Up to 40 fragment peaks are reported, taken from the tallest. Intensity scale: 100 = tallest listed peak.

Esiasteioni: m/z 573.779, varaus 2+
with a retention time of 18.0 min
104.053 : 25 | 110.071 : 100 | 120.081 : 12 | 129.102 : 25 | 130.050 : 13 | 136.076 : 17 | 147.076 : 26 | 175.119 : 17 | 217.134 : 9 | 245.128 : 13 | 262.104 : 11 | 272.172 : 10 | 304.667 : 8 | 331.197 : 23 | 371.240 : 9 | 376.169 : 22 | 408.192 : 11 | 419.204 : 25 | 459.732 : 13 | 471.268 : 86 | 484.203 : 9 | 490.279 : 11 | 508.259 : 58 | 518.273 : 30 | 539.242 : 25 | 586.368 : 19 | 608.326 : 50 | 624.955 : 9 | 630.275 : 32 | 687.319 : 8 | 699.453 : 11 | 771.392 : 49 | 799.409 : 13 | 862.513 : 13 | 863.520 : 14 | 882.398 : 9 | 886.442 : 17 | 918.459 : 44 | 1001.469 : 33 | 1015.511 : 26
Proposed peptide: MPFYHPAQR
Conf.: firm, 99%
Modified residues: none | Elemental formula: C53H75N15O12S | Calculated monoisotopic mass: 1145.5440 Da | Protein: 3D domain protein (Amuc_0550, B2UP18) | Position in protein: 76-84 | Organism: Akkermansia muciniphila | Precursor neutral mass: 1145.543 Da | Residues whose order the peaks leave open: P6-Q8
Assignments: [(110.071, "imm H"), (471.268, "y4"), (508.259, "y8(2+)"), (608.326, "y5"), (771.392, "y6"), (918.459, "y7"), (1015.511, "y8"), (104.053, "imm M"), (376.169, "b3"), (136.076, "imm Y"), (175.119, "y1"), (459.732, "y7(2+)"), (245.128, "int PF"), (120.081, "imm F"), (408.192, "int PFY"), (217.134, "int PF-CO"), (304.667, "y5(2+)")]
Likely co-fragmented peptide: DFRVPPSSDQ, charge 2, m/z 574.27; its peaks: y1 147.076, y2 262.104, b3 419.204, b4 518.273, y6 630.275, b7 799.409, b8 886.442, b9 1001.469

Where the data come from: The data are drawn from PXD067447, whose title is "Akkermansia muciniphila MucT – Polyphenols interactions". Sample source (organism): Akkermansia muciniphila ATCC BAA-835. Sample conditions: strain: MucT (ATCC BAA-835); material: cells; medium: basal medium; treatment: vehicle control; time: 12 h. Digestion was done with trypsin. Note that the data were acquired on Orbitrap Exploris 480 with HCD fragmentation.